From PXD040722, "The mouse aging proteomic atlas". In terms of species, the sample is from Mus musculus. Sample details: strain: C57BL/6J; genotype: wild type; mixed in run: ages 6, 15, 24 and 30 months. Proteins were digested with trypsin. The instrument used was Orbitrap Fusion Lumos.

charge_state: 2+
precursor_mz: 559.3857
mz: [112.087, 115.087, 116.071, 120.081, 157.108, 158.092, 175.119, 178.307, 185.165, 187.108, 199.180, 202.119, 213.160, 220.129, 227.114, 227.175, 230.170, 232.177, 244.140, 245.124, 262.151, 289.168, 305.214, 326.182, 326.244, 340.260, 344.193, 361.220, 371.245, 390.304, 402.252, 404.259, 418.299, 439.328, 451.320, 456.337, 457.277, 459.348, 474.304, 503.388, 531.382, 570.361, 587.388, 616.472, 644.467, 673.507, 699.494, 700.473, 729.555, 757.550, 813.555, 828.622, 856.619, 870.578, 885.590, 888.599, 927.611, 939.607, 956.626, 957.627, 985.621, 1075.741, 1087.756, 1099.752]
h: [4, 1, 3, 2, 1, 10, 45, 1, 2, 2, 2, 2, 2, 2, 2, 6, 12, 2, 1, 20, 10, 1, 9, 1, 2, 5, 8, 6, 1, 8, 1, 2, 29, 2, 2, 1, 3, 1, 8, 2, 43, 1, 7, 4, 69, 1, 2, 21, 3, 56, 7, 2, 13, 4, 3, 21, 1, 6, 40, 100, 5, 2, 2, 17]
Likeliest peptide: [TMTpro]-LLILVSR
Estimated probability: 0.80
Alternatives: [TMTpro]-IIILVSR (confidence 0.15)
I/L variants: identical fragment masses.
Observed mass: 1116.757 Da
Peak identities for the first candidate:
m/z 112.087: immonium R-NH3
m/z 157.108: y1-H2O
m/z 158.092: y1-NH3
m/z 175.119: y1
m/z 185.165: internal LV-CO
m/z 187.108: internal VS
m/z 199.180: internal LI-CO
m/z 213.160: internal LV
m/z 227.175: internal LI
m/z 244.140: y2-H2O
m/z 245.124: y2-NH3
m/z 262.151: y2
m/z 305.214: tag ion
m/z 326.244: internal ILV
m/z 340.260: internal LIL
m/z 344.193: y3-NH3
m/z 361.220: y3
m/z 390.304: a1
m/z 418.299: b1
m/z 439.328: internal LILV
m/z 457.277: y4-NH3
m/z 474.304: y4
m/z 503.388: a2
m/z 531.382: b2
m/z 570.361: y5-NH3
m/z 587.388: y5
m/z 616.472: a3
m/z 644.467: b3
m/z 700.473: y6
m/z 729.555: a4
m/z 757.550: b4
m/z 828.622: a5
m/z 856.619: b5